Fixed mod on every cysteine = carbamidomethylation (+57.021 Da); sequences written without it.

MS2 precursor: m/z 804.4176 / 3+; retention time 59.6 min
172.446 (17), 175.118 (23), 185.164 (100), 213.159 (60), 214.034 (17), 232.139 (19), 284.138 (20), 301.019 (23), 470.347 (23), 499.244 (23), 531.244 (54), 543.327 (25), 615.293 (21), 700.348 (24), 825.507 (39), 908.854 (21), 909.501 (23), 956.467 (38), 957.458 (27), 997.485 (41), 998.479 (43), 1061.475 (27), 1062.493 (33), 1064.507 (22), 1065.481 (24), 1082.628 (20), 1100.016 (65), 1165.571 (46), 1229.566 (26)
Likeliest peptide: KIIAAVSAAAQGTPAPAEM[Oxidation]AQWGR
Est. probability: 60%
Could also be: something unlisted (40%)
Labelled peaks:
175.12 → y1
232.14 → y2
499.24 → y9-CH4SO++
531.24 → y9++
700.35 → y6-CH4SO
825.51 → b9
1061.48 → y9
1165.57 → y11-CH4SO
1229.57 → y11

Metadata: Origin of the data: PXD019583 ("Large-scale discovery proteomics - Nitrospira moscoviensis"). Source organism: Nitrospira moscoviensis. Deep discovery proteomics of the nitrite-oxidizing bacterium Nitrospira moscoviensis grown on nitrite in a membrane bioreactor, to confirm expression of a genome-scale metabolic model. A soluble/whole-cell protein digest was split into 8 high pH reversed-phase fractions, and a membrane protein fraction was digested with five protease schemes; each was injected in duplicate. Conditions of this sample: run type: fraction series; strain: M-1; genome: NZ_CP011801.1; material: cells; medium: NOB mineral salts medium with nitrite; setting: membrane bioreactor, steady state; extract: soluble protein fraction, high pH reversed-phase fractionated; fraction: high pH fraction 7. Enzyme: trypsin. These spectra were measured on Q Exactive.